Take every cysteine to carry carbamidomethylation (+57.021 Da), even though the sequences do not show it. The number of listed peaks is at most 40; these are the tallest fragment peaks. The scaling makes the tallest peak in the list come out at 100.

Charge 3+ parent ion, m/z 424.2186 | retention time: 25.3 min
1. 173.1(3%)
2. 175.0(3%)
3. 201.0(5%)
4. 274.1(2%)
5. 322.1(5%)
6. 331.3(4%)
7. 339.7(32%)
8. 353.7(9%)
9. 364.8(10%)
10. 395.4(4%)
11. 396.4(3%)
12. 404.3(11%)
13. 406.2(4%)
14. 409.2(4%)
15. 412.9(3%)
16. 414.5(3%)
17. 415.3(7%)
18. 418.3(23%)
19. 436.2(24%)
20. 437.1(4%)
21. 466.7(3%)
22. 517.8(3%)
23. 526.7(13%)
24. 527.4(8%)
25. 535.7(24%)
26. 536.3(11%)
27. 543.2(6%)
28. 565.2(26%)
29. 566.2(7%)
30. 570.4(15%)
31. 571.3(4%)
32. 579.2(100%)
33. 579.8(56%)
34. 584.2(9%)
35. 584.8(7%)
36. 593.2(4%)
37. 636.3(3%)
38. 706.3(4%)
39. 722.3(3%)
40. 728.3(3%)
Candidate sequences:
1. ISKDVYENFR | 99%
Molecular formula: C57H87N15O18 | Precursor error: -1.1 ppm | Matched intensity: 55% | Cleavages seen: 7 of 9 | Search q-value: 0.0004 | Observed mass: 1269.634 Da | Residues whose order the peaks leave open: K3-V5
Fragment ions: a2 = 173.1, y1 = 175.0, b2 = 201.0, y2 = 322.1, b6^2 = 353.7, y5^2 = 364.8, y3 = 436.2, y3+i = 437.1, y8-H2O^2 = 526.7, y8^2 = 535.7, b5 = 543.2, y4 = 565.2, y4+i = 566.2, y9-H2O^2 = 570.4, y9^2 = 579.2, b6 = 706.3, y5 = 728.3

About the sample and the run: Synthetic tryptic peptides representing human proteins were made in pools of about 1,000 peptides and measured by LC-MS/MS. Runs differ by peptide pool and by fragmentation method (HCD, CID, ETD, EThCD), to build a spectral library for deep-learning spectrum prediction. Sample details: run type: standard; material: synthetic tryptic peptide pool. Instrument: Orbitrap Fusion ETD; fragmentation: CID. Expect fragment mass errors of up to 0.5 m/z. Source: synthetic peptides.